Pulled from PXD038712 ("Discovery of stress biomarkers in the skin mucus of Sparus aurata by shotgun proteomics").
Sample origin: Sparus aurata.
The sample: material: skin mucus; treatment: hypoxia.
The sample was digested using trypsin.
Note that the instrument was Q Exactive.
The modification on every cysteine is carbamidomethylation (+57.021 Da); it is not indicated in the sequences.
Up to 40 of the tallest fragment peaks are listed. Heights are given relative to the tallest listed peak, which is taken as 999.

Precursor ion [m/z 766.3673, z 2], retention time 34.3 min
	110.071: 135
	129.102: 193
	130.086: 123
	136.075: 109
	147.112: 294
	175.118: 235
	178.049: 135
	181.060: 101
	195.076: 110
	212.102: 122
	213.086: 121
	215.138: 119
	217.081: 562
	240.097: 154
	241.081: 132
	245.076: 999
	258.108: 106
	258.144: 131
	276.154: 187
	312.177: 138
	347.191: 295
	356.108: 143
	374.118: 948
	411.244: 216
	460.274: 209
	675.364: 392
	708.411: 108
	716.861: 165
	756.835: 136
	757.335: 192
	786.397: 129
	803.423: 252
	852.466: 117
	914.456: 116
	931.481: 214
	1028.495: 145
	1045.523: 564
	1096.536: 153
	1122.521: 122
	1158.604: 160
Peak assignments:
y1-H2O 129.102
y1-NH3 130.086
y1 147.112
a2 217.081
b2 245.076
y2-H2O 258.144
y2 276.154
y3 347.191
b3-H2O 356.108
b3 374.118
y4 460.274
y6 675.364
y7-NH3 786.397
y7 803.423
y8-NH3 914.456
y8 931.481
y9-NH3 1028.495
y9 1045.523
y10 1158.604
Ranking:
1) DEEINQQSQLAEK - 0.99
Formula: C62H102N18O27
Calculated monoisotopic mass: 1530.7162 Da
Precursor error: +2.5 ppm
Matched intensity: 67%
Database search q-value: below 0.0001